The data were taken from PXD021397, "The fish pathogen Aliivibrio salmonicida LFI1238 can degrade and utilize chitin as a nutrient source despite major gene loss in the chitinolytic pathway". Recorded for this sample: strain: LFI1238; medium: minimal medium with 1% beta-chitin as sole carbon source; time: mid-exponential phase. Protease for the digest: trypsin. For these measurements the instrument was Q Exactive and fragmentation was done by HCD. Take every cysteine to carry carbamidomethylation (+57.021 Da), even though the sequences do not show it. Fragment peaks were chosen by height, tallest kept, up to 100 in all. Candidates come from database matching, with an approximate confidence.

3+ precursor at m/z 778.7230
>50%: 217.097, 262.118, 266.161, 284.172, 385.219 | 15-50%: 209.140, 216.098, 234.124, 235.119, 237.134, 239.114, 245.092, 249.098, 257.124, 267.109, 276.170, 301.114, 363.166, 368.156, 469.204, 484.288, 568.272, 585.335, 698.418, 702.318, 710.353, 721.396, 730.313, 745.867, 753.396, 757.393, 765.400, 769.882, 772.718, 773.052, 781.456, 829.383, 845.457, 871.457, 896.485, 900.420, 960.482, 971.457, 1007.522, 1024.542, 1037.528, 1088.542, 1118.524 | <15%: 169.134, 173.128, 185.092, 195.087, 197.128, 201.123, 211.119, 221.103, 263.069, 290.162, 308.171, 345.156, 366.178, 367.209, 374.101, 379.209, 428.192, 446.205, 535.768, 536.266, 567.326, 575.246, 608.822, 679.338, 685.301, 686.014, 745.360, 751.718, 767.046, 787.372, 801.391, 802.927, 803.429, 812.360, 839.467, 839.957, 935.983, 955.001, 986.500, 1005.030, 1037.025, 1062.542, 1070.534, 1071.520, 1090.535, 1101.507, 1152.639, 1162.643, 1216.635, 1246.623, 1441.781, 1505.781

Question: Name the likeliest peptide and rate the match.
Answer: FNTTEHVAAFKQDM[Oxidation]ITVTHK
Confidence: 99%

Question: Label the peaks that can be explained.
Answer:
y2 284.17
y3 385.22
y4 484.29
y5 585.34
y6 698.42
y7 845.46
y8 960.48
y9 1088.54
y10 1216.64
y10(2+) 608.82
y13 1505.78
y13(2+) 753.40
y14(2+) 802.93
y15(2+) 871.46
y16(2+) 935.98
y17(2+) 986.50
y18(2+) 1037.03
b2 262.12
b3 363.17
b6 730.31
b7 829.38
b8 900.42
b9 971.46
b10 1118.52
b11 1246.62
b13(2+) 745.36
y2-H2O 266.16
y3-H2O 367.21
y5-H2O 567.33
y7-CH4SO 781.46
y8-CH4SO 896.49
y9-CH4SO 1024.54
y9-H2O 1070.53
y9-NH3 1071.52
y9-H2O(2+) 535.77
y9-NH3(2+) 536.27
y10-CH4SO 1152.64
y13-CH4SO 1441.78
y13-CH4SO(2+) 721.40
y18-CH4SO(2+) 1005.03
b2-NH3 245.09
b3-H2O 345.16
b4-H2O 446.21
b5-H2O 575.25
b7-NH3 812.36
b10-NH3 1101.51
a2 234.12
a6 702.32
a7 801.39
a10 1090.54
precursor-CH4SO(3+) 757.39
precursor-H2O(3+) 772.72
precursor-NH3(3+) 773.05
internal TV-CO 173.13
internal TV 201.12
internal HV-CO 209.14
internal TH-CO 211.12
internal NT 216.10
internal TH-H2O 221.10
internal HV 237.13
internal TH 239.11
internal EH-H2O 249.10
internal DM[Oxidation] 263.07
internal EH 267.11
internal FK 276.17
internal HVA 308.17
internal EHV 366.18
internal TEH 368.16
internal HVAA 379.21
internal TTEH 469.20
b13(2+) 13C 745.87
y14(2+) 13C 803.43
y18(2+) 13C 1037.53

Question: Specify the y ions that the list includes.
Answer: y2, y3, y4, y5, y6, y7, y8, y9, y10, y13, y14, y15, y16, y17 and y18.

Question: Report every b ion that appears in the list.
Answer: b2, b3, b6, b7, b8, b9, b10, b11 and b13.

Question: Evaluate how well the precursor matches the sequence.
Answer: The computed m/z is 778.7231; the error is therefore -0.1 ppm.

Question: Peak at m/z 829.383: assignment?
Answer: The peak at m/z 829.383 is b7: the first 7 residues (FNTTEHV), charge 1+.